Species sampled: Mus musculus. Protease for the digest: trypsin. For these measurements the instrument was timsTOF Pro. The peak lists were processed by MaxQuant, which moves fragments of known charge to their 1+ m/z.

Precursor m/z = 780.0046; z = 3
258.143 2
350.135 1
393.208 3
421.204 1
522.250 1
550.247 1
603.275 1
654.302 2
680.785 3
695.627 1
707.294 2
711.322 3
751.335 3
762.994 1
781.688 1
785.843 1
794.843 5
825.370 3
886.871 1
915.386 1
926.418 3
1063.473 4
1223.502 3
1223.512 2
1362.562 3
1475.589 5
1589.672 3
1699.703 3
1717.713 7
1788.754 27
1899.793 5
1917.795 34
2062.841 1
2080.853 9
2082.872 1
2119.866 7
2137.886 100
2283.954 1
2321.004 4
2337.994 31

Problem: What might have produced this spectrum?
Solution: {"SIGYEAELDHC(cam)HTNGGYC(cam)VR": 0.99}

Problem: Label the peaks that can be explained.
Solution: [(654.302, "y5"), (711.322, "y6 +G"), (825.370, "y7 +N"), (926.418, "y8 +T"), (1063.473, "y9 +H"), (1223.502, "y10 +C(cam)"), (680.785, "y11++ +H"), (1475.589, "y12 +D"), (794.843, "y13++ +L"), (1717.713, "y14 +E"), (1788.754, "y15 +A"), (1917.795, "y16 +E"), (2080.853, "y17 +Y"), (2137.886, "y18 +G"), (258.143, "b3 +SIG"), (421.204, "b4 +Y"), (550.247, "b5 +E"), (785.843, "y13-H2O++"), (1699.703, "y14-H2O"), (1899.793, "y16-H2O"), (2062.841, "y17-H2O"), (2119.866, "y18-H2O"), (603.275, "b6-H2O"), (2337.994, "prec"), (350.135, "int. GYE")]

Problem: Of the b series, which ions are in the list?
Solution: b3, b4 and b5.

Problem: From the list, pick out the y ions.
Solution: y5, y6, y7, y8, y9, y10, y11, y12, y13, y14, y15, y16, y17 and y18.